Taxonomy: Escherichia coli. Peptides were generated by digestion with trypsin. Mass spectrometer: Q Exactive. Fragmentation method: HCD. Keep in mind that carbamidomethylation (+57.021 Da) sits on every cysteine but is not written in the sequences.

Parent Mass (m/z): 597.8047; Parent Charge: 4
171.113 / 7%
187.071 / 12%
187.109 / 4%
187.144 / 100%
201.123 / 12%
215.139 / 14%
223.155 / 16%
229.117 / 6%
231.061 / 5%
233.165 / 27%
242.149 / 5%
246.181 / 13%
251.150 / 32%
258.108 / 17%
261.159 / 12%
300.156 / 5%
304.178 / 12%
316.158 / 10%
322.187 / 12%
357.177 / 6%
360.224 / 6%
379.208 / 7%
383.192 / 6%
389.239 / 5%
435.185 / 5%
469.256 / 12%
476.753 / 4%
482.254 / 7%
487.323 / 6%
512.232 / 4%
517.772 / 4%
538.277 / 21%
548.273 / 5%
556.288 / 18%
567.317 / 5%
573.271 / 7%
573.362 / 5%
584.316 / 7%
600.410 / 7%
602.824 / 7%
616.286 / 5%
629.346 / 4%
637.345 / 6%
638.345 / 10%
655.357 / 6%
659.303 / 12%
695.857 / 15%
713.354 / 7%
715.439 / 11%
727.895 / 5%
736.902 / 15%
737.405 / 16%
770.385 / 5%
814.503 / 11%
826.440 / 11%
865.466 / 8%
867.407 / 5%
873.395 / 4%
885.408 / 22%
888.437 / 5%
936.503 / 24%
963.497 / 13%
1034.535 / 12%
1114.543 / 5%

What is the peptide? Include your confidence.
HLAFSVDDIDAAVAHLESHNVK
Probability: 0.99
Also possible: none in contention

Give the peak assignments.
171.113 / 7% int(AV)
187.071 / 12% int(DA)
187.109 / 4% int(SV)
187.144 / 100% none
201.123 / 12% int(DI-CO)
215.139 / 14% none
223.155 / 16% a2
229.117 / 6% int(DI)
231.061 / 5% int(DD)
233.165 / 27% none
242.149 / 5% int(AAV)
246.181 / 13% y2
251.150 / 32% b2
258.108 / 17% int(DAA)
261.159 / 12% none
300.156 / 5% int(IDA)
304.178 / 12% b3-H2O
316.158 / 10% none
322.187 / 12% b3
357.177 / 6% y6^2
360.224 / 6% y3
379.208 / 7% int(AVAH)
383.192 / 6% none
389.239 / 5% none
435.185 / 5% none
469.256 / 12% b4
476.753 / 4% none
482.254 / 7% y8^2
487.323 / 6% none
512.232 / 4% none
517.772 / 4% y9^2
538.277 / 21% b5-H2O
548.273 / 5% none
556.288 / 18% b5
567.317 / 5% none
573.271 / 7% none
573.362 / 5% none
584.316 / 7% y5
600.410 / 7% none
602.824 / 7% y11^2
616.286 / 5% none
629.346 / 4% y12-H2O^2
637.345 / 6% b6-H2O
638.345 / 10% y12^2
655.357 / 6% b6
659.303 / 12% none
695.857 / 15% y13^2
713.354 / 7% y6
715.439 / 11% none
727.895 / 5% none
736.902 / 15% none
737.405 / 16% none
770.385 / 5% b7
814.503 / 11% none
826.440 / 11% y7
865.466 / 8% none
867.407 / 5% b8-H2O
873.395 / 4% none
885.408 / 22% b8
888.437 / 5% none
936.503 / 24% none
963.497 / 13% y8
1034.535 / 12% y9
1114.543 / 5% none

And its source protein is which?
Uncharacterized protein YaeR (yaeR, P52096), residues 78 to 99.

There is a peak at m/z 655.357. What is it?
The peak at m/z 655.357 is b6: the first 6 residues (HLAFSV), charge 1+.

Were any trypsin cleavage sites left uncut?
Missed sites: 0.